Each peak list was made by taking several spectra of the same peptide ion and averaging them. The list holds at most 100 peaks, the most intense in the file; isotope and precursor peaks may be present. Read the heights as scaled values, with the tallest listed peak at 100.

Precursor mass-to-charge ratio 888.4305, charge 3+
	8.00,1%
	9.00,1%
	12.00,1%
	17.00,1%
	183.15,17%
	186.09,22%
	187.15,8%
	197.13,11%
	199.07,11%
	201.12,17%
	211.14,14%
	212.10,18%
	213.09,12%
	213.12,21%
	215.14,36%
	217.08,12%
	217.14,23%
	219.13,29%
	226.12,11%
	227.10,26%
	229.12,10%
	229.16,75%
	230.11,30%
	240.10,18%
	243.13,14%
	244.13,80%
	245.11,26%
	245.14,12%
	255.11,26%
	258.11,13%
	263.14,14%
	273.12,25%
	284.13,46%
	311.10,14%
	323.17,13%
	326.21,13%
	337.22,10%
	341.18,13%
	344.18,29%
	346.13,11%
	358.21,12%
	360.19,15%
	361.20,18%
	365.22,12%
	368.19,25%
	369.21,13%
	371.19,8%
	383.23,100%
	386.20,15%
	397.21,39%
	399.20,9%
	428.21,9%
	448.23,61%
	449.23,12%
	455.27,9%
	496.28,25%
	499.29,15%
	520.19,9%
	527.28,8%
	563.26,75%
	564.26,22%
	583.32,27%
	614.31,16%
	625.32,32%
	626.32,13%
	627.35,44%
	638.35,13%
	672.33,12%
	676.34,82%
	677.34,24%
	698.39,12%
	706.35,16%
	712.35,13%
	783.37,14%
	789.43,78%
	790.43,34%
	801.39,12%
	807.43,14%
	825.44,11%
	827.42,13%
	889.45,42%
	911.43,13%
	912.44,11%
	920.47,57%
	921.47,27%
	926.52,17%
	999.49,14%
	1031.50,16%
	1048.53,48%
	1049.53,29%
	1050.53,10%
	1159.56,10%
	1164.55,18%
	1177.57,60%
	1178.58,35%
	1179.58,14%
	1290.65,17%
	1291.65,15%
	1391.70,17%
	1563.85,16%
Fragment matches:
361.20,y_2
448.23,y_3
563.26,y_4
676.34,y_5
789.43,y_6
920.47,y_7
1048.53,y_8
1177.57,y_9
1290.65,y_10
1391.70,y_11
186.09,b_2
273.12,b_3
386.20,b_4
499.29,b_5
614.31,b_6
1031.50,y_8-17
1159.56,y_9-18
255.11,b_3-18
368.19,b_4-18
358.21,a_4
344.18,internal TLE
371.19,internal LEQ
449.23,y_3 13C
564.26,y_4 13C
677.34,y_5 13C
790.43,y_6 13C
921.47,y_7 13C
1049.53,y_8 13C
1050.53,y_8 13C2
1178.58,y_9 13C
1179.58,y_9 13C2
1291.65,y_10 13C
Plausible peptides:
  ANSLLDW(+15.99)QAEQTLEQMLLDSWR: 0.99
Mods: oxidation on W7; Elemental formula: C116H179N31O39S; Intensity explained: 42%; Bond coverage: 15 of 21; Stretches of unproven order: A1-N2, W7-Q11, W21-R22

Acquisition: The sample comes from Escherichia coli. Frag. method: HCD.